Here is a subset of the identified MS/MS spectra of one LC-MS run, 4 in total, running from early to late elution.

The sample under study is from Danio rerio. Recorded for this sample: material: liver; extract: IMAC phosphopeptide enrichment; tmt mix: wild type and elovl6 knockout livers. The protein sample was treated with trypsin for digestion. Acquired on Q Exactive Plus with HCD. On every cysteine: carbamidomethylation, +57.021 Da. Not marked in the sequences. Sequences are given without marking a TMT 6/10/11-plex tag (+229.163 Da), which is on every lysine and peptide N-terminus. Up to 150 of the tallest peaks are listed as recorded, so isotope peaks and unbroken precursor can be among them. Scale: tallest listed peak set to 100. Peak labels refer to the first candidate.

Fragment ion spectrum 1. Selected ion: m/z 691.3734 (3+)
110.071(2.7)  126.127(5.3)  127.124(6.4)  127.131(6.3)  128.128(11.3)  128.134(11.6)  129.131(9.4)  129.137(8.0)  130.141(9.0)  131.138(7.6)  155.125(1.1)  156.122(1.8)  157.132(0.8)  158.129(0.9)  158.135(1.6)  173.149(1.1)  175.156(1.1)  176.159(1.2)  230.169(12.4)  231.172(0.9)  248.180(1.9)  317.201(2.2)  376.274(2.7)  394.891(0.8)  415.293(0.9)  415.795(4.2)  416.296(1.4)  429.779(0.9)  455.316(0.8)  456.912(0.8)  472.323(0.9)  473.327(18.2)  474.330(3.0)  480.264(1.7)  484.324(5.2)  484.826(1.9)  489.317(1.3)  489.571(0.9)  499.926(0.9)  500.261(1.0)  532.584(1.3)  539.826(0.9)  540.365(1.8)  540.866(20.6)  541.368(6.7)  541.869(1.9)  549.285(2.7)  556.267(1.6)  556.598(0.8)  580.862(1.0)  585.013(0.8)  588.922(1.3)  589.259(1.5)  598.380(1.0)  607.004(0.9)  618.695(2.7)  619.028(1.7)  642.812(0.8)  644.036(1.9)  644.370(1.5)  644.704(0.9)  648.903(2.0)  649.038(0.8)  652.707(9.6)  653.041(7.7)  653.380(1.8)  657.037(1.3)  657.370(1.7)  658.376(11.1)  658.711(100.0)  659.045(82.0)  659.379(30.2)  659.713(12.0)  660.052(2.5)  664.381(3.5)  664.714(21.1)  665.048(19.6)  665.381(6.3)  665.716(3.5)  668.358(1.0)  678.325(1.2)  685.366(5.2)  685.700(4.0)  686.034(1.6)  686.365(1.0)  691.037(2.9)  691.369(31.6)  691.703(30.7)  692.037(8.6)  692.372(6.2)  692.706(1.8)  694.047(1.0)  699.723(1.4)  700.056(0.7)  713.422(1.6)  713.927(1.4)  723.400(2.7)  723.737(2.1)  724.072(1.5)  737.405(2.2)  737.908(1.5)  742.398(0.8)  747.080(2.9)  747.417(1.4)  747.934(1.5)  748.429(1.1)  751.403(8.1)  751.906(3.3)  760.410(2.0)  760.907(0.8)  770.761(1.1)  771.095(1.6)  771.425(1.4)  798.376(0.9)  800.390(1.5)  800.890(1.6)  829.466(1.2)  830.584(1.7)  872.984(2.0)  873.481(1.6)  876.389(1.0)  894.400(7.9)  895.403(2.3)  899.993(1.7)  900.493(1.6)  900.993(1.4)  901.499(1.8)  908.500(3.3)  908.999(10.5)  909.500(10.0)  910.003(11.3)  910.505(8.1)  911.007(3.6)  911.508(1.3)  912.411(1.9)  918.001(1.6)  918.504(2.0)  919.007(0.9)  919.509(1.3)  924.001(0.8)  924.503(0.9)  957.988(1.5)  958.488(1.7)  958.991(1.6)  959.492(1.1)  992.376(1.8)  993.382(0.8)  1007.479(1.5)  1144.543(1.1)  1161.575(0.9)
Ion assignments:
- 376.274: y1
- 473.327: y2
- 830.584: y3
- 415.795: y3++
- 484.324: y4++
- 540.866: y5++
- 598.380: y6++
- 648.903: y7++
- 713.422: y8++
- 317.201: b1
- 480.264: b2
- 992.376: b6
- 800.390: b9++
- 455.316: y2-H2O
- 747.934: y9-H3PO4++
- 829.466: y10-H3PO4++
- 549.285: b3-H3PO4
- 678.325: b4-H3PO4
- 894.400: b6-H3PO4
- 1007.479: b7-H3PO4
- 1144.543: b8-H3PO4
- 751.403: b9-H3PO4++
- 658.711: parent-H3PO4+++
- 685.366: parent-H2O+++
- 691.369: parent+++
- 110.071: imm. H
- 230.169: intact tag
- 126.127: reporter ion
- 127.124: reporter ion
- 127.131: reporter ion
- 128.128: reporter ion
- 128.134: reporter ion
- 129.131: reporter ion
- 129.137: reporter ion
- 130.141: reporter ion
- 131.138: reporter ion
- 231.172: intact tag isotope
- 416.296: y3++ isotope
- 474.330: y2 isotope
- 484.826: y4++ isotope
- 541.368: y5++ isotope
- 541.869: y5++ 2nd isotope
- 659.045: parent-H3PO4+++ isotope
- 659.379: parent-H3PO4+++ 2nd isotope
- 659.713: parent-H3PO4+++ 3rd isotope
- 685.700: parent-H2O+++ isotope
- 686.034: parent-H2O+++ 2nd isotope
- 686.365: parent-H2O+++ 3rd isotope
- 691.703: parent+++ isotope
- 692.037: parent+++ 2nd isotope
- 692.372: parent+++ 3rd isotope
- 713.927: y8++ isotope
- 748.429: y9-H3PO4++ isotope
- 751.906: b9-H3PO4++ isotope
- 800.890: b9++ isotope
- 895.403: b6-H3PO4 isotope
- 993.382: b6 isotope
Leading candidate: SYS[Phospho]ETDLHKPK (very high, 99%)
Modified residues: phosphorylation on S3
Organism: Danio rerio

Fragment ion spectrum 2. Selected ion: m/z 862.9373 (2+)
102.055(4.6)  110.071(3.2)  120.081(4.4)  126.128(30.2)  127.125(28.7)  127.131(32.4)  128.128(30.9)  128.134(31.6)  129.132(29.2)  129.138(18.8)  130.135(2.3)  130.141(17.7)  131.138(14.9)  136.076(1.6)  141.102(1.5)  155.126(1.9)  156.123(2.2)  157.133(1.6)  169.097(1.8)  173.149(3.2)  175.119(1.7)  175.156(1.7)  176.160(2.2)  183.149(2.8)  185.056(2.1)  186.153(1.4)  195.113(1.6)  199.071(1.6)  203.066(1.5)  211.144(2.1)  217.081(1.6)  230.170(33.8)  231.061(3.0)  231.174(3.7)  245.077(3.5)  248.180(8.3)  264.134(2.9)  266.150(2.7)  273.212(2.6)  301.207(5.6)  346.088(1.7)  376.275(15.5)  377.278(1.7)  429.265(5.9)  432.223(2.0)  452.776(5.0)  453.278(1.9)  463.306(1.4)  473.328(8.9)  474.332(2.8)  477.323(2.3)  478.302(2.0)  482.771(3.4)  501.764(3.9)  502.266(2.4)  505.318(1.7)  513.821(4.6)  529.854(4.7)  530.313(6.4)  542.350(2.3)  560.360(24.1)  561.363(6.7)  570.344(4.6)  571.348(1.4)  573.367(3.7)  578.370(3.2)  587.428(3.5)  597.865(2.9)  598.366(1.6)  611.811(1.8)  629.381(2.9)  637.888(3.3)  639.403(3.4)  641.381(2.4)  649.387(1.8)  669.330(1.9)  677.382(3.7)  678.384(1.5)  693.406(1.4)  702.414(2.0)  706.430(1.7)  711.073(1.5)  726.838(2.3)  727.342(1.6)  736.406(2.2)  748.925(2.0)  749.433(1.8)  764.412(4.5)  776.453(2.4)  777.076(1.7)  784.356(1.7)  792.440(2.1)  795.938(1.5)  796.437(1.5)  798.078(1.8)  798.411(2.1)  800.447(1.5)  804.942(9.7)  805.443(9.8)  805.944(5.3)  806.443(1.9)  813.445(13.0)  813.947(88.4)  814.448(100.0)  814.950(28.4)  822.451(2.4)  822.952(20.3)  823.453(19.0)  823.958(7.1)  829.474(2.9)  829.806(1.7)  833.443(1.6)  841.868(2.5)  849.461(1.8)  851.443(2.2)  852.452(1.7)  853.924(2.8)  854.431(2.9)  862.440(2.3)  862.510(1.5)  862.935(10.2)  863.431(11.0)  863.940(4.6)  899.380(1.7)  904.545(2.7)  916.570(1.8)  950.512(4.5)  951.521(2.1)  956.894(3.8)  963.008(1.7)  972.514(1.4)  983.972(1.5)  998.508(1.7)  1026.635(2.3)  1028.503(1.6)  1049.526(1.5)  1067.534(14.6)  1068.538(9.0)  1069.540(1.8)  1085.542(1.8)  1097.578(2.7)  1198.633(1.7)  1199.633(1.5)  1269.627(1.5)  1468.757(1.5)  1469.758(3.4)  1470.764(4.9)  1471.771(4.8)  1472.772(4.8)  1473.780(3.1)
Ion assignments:
- 376.275: y1
- 463.306: y2
- 560.360: y3
- 301.207: b1
- 429.265: b2
- 530.313: b3
- 677.382: b4
- 764.412: b5
- 851.443: b6
- 998.508: b7
- 542.350: y3-H2O
- 629.381: y4-H3PO4
- 776.453: y5-H3PO4
- 950.512: y7-H3PO4
- 1097.578: y8-H3PO4
- 1198.633: y9-H3PO4
- 1067.534: b8-H3PO4
- 273.212: a1
- 649.387: a4
- 823.453: a6
- 813.947: parent-H3PO4++
- 853.924: parent-H2O++
- 862.935: parent++
- 120.081: imm. F
- 230.170: intact tag
- 126.128: reporter ion
- 127.125: reporter ion
- 127.131: reporter ion
- 128.128: reporter ion
- 128.134: reporter ion
- 129.132: reporter ion
- 129.138: reporter ion
- 130.135: reporter ion
- 130.141: reporter ion
- 131.138: reporter ion
- 231.174: intact tag isotope
- 377.278: y1 isotope
- 561.363: y3 isotope
- 678.384: b4 isotope
- 814.448: parent-H3PO4++ isotope
- 814.950: parent-H3PO4++ 2nd isotope
- 852.452: b6 isotope
- 854.431: parent-H2O++ isotope
- 863.431: parent++ isotope
- 863.940: parent++ 2nd isotope
- 951.521: y7-H3PO4 isotope
- 1068.538: b8-H3PO4 isotope
- 1069.540: b8-H3PO4 2nd isotope
- 1199.633: y9-H3PO4 isotope
Leading candidate: AQTFSSFS[Phospho]PSK (very high, 98%)
Modified residues: phosphorylation on S8
Organism: Danio rerio

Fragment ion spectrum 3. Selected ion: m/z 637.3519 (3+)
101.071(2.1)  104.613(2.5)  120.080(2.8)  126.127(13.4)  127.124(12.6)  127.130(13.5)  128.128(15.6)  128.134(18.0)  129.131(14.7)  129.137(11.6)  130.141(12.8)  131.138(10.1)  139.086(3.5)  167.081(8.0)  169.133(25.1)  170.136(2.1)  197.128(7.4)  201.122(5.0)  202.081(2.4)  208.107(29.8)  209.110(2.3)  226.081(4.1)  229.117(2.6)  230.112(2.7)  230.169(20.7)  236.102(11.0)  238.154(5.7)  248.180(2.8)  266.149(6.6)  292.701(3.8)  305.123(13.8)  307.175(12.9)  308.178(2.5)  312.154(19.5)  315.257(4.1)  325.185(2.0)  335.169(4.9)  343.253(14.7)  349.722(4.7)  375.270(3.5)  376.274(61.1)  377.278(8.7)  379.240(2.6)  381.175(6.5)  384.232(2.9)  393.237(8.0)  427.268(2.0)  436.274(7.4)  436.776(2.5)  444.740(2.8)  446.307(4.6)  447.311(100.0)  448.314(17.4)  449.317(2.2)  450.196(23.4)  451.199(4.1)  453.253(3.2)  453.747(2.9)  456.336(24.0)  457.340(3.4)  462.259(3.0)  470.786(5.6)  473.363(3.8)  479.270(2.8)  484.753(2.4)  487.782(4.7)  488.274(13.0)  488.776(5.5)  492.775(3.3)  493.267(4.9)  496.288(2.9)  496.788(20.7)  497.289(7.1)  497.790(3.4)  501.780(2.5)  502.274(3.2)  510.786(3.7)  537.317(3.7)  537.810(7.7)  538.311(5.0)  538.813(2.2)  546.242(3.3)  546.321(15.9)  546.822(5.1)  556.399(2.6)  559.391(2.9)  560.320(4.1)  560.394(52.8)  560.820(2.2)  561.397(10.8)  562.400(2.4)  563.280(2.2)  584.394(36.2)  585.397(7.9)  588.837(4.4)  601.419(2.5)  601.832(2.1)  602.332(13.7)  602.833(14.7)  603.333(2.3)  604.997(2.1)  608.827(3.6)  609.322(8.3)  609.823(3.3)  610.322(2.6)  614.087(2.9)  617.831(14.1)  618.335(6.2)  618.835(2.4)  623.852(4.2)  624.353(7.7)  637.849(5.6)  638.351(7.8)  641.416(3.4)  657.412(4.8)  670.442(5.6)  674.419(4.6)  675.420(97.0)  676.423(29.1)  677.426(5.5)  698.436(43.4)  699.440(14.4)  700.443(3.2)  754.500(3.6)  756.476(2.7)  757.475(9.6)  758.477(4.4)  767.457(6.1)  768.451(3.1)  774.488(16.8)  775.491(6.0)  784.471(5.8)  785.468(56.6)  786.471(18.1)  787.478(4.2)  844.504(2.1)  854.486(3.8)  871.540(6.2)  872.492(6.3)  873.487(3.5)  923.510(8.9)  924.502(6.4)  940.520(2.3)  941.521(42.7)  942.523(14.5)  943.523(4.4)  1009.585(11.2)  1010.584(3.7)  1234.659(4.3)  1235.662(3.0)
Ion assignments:
- 376.274: y1
- 447.311: y2
- 560.394: y3
- 675.420: y4
- 774.488: y5
- 871.540: y6
- 436.274: y6++
- 343.253: b1
- 456.336: b2
- 584.394: b3
- 698.436: b4
- 785.468: b5
- 872.492: b6
- 657.412: y4-H2O
- 756.476: y5-H2O
- 427.268: y6-H2O++
- 470.786: y7-H3PO4++
- 767.457: b5-H2O
- 854.486: b6-H2O
- 941.521: b7-H3PO4
- 315.257: a1
- 556.399: a3
- 670.442: a4
- 757.475: a5
- 844.504: a6
- 169.133: internal PV-CO
- 197.128: internal PV
- 201.122: internal DL-CO
- 202.081: internal NS
- 229.117: internal DL
- 312.154: internal PVD
- 101.071: imm. Q
- 230.169: intact tag
- 126.127: reporter ion
- 127.124: reporter ion
- 127.130: reporter ion
- 128.128: reporter ion
- 128.134: reporter ion
- 129.131: reporter ion
- 129.137: reporter ion
- 130.141: reporter ion
- 131.138: reporter ion
- 170.136: internal PV-CO isotope
- 377.278: y1 isotope
- 436.776: y6++ isotope
- 448.314: y2 isotope
- 449.317: y2 2nd isotope
- 457.340: b2 isotope
- 561.397: y3 isotope
- 562.400: y3 2nd isotope
- 585.397: b3 isotope
- 676.423: y4 isotope
- 677.426: y4 2nd isotope
- 699.440: b4 isotope
- 700.443: b4 2nd isotope
- 758.477: a5 isotope
- 775.491: y5 isotope
- 786.471: b5 isotope
- 787.478: b5 2nd isotope
- 942.523: b7-H3PO4 isotope
- 943.523: b7-H3PO4 2nd isotope
Leading candidate: LLQNSSS[Phospho]PVDLAK (very high, 99%)
Modified residues: phosphorylation on S7
Organism: Danio rerio

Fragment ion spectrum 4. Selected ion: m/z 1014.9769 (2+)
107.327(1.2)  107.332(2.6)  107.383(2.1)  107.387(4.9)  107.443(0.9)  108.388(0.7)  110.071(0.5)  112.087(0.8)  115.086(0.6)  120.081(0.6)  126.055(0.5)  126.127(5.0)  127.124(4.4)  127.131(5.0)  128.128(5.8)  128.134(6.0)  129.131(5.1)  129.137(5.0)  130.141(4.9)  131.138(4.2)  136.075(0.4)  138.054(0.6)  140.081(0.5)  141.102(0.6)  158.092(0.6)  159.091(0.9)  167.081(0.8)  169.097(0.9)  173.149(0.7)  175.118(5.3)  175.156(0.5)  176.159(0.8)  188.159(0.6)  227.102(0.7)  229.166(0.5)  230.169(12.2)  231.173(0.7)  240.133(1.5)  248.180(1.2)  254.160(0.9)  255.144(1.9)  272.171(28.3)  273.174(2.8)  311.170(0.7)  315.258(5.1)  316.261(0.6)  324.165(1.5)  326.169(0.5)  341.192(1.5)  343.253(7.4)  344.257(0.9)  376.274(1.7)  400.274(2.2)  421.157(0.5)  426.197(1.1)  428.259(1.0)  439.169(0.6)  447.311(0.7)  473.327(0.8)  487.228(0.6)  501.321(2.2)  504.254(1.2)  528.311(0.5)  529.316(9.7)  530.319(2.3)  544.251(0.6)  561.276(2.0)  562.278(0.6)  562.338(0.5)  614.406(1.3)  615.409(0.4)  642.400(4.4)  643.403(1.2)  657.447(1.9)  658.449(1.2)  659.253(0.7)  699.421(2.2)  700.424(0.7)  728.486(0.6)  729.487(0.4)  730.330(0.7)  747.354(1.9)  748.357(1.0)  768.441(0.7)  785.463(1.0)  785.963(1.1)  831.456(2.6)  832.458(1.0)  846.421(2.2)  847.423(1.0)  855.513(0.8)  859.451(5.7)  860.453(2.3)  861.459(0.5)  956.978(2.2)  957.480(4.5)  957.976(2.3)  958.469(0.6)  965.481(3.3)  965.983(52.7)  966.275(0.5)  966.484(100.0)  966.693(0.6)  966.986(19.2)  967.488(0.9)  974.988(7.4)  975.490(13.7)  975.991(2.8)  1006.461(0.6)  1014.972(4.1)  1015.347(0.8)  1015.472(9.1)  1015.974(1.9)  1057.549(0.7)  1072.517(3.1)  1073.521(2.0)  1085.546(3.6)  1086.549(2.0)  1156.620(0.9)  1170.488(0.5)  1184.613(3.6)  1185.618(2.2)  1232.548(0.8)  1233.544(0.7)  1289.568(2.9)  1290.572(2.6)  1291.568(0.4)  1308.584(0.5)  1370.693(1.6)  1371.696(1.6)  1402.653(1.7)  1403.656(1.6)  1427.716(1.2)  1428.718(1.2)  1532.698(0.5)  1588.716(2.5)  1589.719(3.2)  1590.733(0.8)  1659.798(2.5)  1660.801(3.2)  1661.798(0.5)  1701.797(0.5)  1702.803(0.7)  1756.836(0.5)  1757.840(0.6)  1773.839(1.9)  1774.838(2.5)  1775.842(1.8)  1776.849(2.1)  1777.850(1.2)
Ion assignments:
- 175.118: y1
- 272.171: y2
- 439.169: y3
- 659.253: y5
- 1170.488: y9
- 343.253: b1
- 400.274: b2
- 529.316: b3
- 642.400: b4
- 699.421: b5
- 859.451: b6
- 1085.546: b8
- 1184.613: b9
- 1370.693: b10
- 1427.716: b11
- 158.092: y1-NH3
- 254.160: y2-H2O
- 255.144: y2-NH3
- 341.192: y3-H3PO4
- 421.157: y3-H2O
- 504.254: y4-H3PO4
- 561.276: y5-H3PO4
- 747.354: y6-H3PO4
- 846.421: y7-H3PO4
- 1072.517: y9-H3PO4
- 1232.548: y10-H3PO4
- 1289.568: y11-H3PO4
- 1402.653: y12-H3PO4
- 1588.716: y14-H3PO4
- 1659.798: b13-H3PO4
- 1756.836: b14-H3PO4
- 315.258: a1
- 501.321: a3
- 614.406: a4
- 831.456: a6
- 1057.549: a8
- 1156.620: a9
- 965.983: parent-H3PO4++
- 1006.461: parent-NH3++
- 1014.972: parent++
- 227.102: internal PE
- 326.169: internal PEV
- 112.087: imm. R-NH3
- 136.075: imm. Y
- 159.091: imm. W
- 230.169: intact tag
- 126.127: reporter ion
- 127.124: reporter ion
- 127.131: reporter ion
- 128.128: reporter ion
- 128.134: reporter ion
- 129.131: reporter ion
- 129.137: reporter ion
- 130.141: reporter ion
- 131.138: reporter ion
- 231.173: intact tag isotope
- 273.174: y2 isotope
- 316.261: a1 isotope
- 344.257: b1 isotope
- 530.319: b3 isotope
- 562.278: y5-H3PO4 isotope
- 615.409: a4 isotope
- 643.403: b4 isotope
- 700.424: b5 isotope
- 748.357: y6-H3PO4 isotope
- 832.458: a6 isotope
- 847.423: y7-H3PO4 isotope
- 860.453: b6 isotope
- 861.459: b6 2nd isotope
- 966.484: parent-H3PO4++ isotope
- 966.986: parent-H3PO4++ 2nd isotope
- 967.488: parent-H3PO4++ 3rd isotope
- 1015.472: parent++ isotope
- 1015.974: parent++ 2nd isotope
- 1073.521: y9-H3PO4 isotope
- 1086.549: b8 isotope
- 1185.618: b9 isotope
- 1233.544: y10-H3PO4 isotope
- 1290.572: y11-H3PO4 isotope
- 1291.568: y11-H3PO4 2nd isotope
- 1371.696: b10 isotope
- 1403.656: y12-H3PO4 isotope
- 1428.718: b11 isotope
- 1589.719: y14-H3PO4 isotope
- 1590.733: y14-H3PO4 2nd isotope
- 1660.801: b13-H3PO4 isotope
- 1661.798: b13-H3PO4 2nd isotope
- 1757.840: b14-H3PO4 isotope
Leading candidate: IGEIGCPEVWGYS[Phospho]PR (very high, 99%)
Modified residues: phosphorylation on S13
Organism: Danio rerio